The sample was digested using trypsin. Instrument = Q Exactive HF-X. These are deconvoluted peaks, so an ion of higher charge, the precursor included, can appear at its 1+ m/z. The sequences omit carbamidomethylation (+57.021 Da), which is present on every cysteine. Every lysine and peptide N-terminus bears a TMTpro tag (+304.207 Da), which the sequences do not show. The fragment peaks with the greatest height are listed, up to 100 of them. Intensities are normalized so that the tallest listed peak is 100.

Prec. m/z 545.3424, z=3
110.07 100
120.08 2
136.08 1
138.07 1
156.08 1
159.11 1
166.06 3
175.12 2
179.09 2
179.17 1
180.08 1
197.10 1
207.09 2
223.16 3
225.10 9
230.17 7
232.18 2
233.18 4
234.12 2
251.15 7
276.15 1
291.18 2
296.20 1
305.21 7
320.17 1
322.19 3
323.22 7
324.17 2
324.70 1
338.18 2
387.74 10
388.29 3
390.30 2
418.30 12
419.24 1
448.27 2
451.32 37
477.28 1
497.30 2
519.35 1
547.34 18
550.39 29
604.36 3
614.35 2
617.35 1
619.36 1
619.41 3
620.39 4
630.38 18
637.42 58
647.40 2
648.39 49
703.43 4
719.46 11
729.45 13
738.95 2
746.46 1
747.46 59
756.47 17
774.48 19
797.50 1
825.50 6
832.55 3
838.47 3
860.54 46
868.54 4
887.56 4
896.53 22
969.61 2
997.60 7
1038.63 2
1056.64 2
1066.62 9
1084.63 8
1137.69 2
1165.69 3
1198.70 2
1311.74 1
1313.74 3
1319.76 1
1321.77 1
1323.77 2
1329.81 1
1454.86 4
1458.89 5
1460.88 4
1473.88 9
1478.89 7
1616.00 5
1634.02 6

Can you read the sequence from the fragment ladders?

Precursor neutral mass is 1633.005 Da (m/z 545.3424, charge state 3+).

y ladder, read from the C-terminal end, beginning with water plus a proton (19.018):
y1 451.32: +432.30 = K(+304.21)
y2 550.39: +99.07 = V
y3 637.42: +87.03 = S
y4 774.48: +137.06 = H
y5 887.56: +113.08 = L/I
From the end of the y ladder to the whole peptide (MH+): 746.45 = a gap, left open

b series read N-terminus first; origin at a proton (1.007):
b1 418.30: +417.29 = L/I with the terminal +304.21
b2 547.34: +129.04 = E
b3 648.39: +101.05 = T
b4 747.46: +99.07 = V
b5 860.54: +113.08 = L/I
b6 997.60: +137.06 = H
b7 1084.63: +87.03 = S
The last b ion falls 531.37 short of MH+ minus water, which corresponds to a gap (could be K(+304.21) + V, in either order)

Answer: the peptide is LETVLHSVK, with calculated mass 1633.006 Da. The steps do not tell L from I, so the letters chosen there are not shown by the ladders.

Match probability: 99%
Peak annotations:
m/z 110.07: immonium H
m/z 197.10: internal HS-CO
m/z 207.09: internal HS-H2O
m/z 223.16: internal LH-CO
m/z 225.10: internal HS
m/z 251.15: internal LH
m/z 305.21: cleaved tag
m/z 320.17: internal LHS-H2O
m/z 324.17: internal HSV
m/z 338.18: internal LHS
m/z 387.74: y4++
m/z 390.30: a1
m/z 418.30: b1
m/z 451.32: y1
m/z 519.35: a2
m/z 547.34: b2
m/z 550.39: y2
m/z 619.41: y3-H2O
m/z 620.39: a3
m/z 630.38: b3-H2O
m/z 637.42: y3
m/z 648.39: b3
m/z 719.46: a4
m/z 729.45: b4-H2O
m/z 747.46: b4
m/z 756.47: y4-H2O
m/z 774.48: y4
m/z 832.55: a5
m/z 860.54: b5
m/z 887.56: y5
m/z 969.61: y6-NH3
m/z 997.60: b6
m/z 1056.64: a7
m/z 1066.62: b7-H2O
m/z 1084.63: b7
m/z 1165.69: b8-H2O
m/z 1198.70: y8-H2O
m/z 1634.02: parent